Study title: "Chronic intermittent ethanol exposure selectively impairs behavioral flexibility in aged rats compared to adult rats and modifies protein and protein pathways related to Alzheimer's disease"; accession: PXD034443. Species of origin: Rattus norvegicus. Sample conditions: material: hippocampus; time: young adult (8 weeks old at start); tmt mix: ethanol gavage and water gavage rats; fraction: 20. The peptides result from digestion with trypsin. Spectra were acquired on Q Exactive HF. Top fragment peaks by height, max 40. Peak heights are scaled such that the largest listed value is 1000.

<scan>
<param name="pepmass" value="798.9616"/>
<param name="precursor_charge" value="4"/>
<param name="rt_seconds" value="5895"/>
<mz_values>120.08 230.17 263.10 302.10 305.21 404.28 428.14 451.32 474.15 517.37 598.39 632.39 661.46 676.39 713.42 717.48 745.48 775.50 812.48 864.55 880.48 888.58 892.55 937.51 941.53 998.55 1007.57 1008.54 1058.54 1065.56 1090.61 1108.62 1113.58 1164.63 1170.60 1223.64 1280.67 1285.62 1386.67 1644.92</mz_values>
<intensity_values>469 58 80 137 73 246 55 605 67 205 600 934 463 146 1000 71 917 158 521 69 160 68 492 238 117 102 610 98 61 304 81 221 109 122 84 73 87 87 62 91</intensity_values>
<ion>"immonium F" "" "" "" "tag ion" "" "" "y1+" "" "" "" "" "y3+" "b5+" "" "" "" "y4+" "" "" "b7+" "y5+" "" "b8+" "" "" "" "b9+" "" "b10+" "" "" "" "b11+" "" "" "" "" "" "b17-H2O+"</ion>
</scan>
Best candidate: [TMTpro]-GSLGGFGGAGVGGITAVTVNQSLLNPLK[TMTpro]
How sure: good
Chemical formula: C130[13C]14H240N34[15N]4O42 | Error: +0.3 ppm | Bond coverage: 10 of 27 | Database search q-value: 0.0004 | Protein match: Keratin, type II cytoskeletal 8 (Krt8, Q10758) | Protein's organism: Rattus norvegicus